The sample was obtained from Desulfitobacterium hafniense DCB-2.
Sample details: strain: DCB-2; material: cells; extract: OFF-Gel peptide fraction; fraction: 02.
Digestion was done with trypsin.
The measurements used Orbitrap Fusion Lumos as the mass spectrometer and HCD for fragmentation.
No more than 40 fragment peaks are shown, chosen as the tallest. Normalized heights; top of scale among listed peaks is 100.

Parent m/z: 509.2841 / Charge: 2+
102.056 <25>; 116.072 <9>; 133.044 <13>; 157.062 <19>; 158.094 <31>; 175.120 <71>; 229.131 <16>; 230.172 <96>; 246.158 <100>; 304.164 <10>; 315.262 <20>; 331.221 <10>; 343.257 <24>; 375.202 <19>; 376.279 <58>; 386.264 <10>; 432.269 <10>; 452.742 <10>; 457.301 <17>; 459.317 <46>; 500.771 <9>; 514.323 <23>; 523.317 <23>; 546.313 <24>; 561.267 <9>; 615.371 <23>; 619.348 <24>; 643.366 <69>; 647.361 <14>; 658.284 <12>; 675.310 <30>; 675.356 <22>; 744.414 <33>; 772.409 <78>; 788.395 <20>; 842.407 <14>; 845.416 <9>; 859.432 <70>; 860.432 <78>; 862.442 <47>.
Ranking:
- (+229.16)-INGEEAR: firm
Calculated monoisotopic mass: 1016.5454 Da
Precursor error: +8.1 ppm
Source protein: Diguanylate cyclase/phosphodiesterase with PAS/PAC sensor(S) (Dhaf_2313, B8FTB0)
Position in protein: 201-207
Measured neutral mass: 1016.554 Da
Order not shown by the fragments: none
Peaks accounted for: 102.056 Imm-E, 158.094 y1-NH3, 175.120 y1, 229.131 y2-NH3, 230.172 tag ion, 246.158 y2, 315.262 a1, 343.257 b1, 375.202 y3, 457.301 b2, 500.771 precursor-NH3++, 514.323 b3, 561.267 y5, 615.371 a4, 643.366 b4, 658.284 y6-NH3, 675.310 y6, 744.414 a5, 772.409 b5